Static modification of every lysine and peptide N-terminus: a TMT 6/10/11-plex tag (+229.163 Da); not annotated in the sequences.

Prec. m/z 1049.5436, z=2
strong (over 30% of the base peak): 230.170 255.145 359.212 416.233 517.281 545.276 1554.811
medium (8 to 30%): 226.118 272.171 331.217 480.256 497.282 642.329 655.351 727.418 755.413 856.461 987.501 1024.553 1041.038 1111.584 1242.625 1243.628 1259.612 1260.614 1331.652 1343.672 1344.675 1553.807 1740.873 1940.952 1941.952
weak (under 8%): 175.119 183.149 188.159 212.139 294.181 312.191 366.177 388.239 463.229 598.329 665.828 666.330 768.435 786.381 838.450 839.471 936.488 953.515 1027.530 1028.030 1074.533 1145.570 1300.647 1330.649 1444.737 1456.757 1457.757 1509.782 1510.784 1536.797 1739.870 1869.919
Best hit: EGEPITMSANAIGTPQPR 0.99
Modifications: only the fixed ones
Formula: C86[13C]4H149N24[15N]O30S
Explained intensity: 87%
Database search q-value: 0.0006
From protein: Titin (sls, Q9I7U4)
Position in protein: 484-501
Protein's organism: Drosophila melanogaster
Measured neutral mass: 2097.073 Da
Interpreted peaks: y1 at 175.119; y2 at 272.171; y4 at 497.282; y5 at 598.329; y6 at 655.351; y7 at 768.435; y8 at 839.471; y9 at 953.515; y10 at 1024.553; y11 at 1111.584; y12 at 1242.625; y13 at 1343.672; y14 at 1456.757; y15 at 1553.807; y17 at 1739.870; b1 at 359.212; b2 at 416.233; b3 at 545.276; b4 at 642.329; b5 at 755.413; b6 at 856.461; b7 at 987.501; b8 at 1074.533; b9 at 1145.570; b10 at 1259.612; b11 at 1330.649; y2-NH3 at 255.145; y4-NH3 at 480.256; y9-NH3 at 936.488; b6-H2O at 838.450; a1 at 331.217; a2 at 388.239; a3 at 517.281; a5 at 727.418; prec-NH3^2 at 1041.038; int(PQ) at 226.118; int(PIT-H2O) at 294.181; int(PIT) at 312.191; intact tag at 230.170; y12 M+1 at 1243.628; b10 M+1 at 1260.614; b11 M+1 at 1331.652; y13 M+1 at 1344.675; y14 M+1 at 1457.757; y15 M+1 at 1554.811

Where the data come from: This one is from Drosophila melanogaster. Recorded for this sample: run type: fraction series; strain: w1118; material: thorax (skeletal muscle), male; mixed conditions: age 1 week and 8 weeks; fraction: 7. Peptides were generated by digestion with trypsin. The instrument in this experiment was Orbitrap Fusion; ions were fragmented by HCD.